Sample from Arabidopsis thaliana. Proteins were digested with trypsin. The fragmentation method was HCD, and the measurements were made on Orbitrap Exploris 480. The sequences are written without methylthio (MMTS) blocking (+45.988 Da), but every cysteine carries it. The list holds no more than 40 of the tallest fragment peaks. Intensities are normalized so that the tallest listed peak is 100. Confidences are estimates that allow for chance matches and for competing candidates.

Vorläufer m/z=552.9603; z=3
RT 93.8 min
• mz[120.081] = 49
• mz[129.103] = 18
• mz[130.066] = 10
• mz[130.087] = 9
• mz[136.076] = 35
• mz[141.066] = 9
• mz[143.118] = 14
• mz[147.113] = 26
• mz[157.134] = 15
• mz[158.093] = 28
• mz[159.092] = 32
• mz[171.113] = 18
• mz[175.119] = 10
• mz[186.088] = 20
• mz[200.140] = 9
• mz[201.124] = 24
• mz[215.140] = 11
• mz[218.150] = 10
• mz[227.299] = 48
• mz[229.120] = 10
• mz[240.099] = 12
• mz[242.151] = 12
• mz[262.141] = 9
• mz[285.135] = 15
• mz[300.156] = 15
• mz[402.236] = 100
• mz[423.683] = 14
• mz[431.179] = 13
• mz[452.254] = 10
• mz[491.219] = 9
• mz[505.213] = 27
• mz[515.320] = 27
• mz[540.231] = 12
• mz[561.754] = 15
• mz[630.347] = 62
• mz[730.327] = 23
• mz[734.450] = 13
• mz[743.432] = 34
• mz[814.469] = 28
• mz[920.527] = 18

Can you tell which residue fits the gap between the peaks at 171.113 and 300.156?
Peak-to-peak difference 129.043; matches glutamate (E), residue mass 129.043.

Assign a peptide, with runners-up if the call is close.
VAESLDDLALDIPSAK
Conf.: 99%

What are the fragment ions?
129.103 = y1-H2O; 130.087 = y1-NH3; 143.118 = a2; 147.113 = y1; 171.113 = b2; 200.140 = y2-H2O; 201.124 = y2-NH3; 218.150 = y2; 229.120 = internal LD; 300.156 = b3; 402.236 = y4; 431.179 = internal SLDD; 515.320 = y5; 630.347 = y6; 730.327 = b7; 743.432 = y7; 814.469 = y8

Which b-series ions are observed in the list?
b2, b3 and b7.

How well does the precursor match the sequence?
The m/z should be 552.9612 in theory, so the error is -1.6 ppm.